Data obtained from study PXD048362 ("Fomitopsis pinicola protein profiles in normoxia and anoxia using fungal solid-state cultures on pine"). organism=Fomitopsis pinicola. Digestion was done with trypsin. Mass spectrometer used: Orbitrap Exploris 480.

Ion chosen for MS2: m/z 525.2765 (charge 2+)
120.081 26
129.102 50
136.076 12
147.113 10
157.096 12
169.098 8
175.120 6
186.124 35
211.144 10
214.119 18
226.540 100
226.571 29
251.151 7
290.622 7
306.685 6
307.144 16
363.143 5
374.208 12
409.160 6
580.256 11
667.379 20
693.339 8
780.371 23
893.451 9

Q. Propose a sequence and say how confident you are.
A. GVLSLSWC[+57.0215]K
Assignment confidence: confident

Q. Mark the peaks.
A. 129.102 a2 | 147.113 y1 | 157.096 b2 | 307.144 y2 | 580.256 y4 | 693.339 y5 | 780.371 y6 | 893.451 y7

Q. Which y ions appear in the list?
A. y1, y2, y4, y5, y6 and y7.

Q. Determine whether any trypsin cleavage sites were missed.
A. Zero.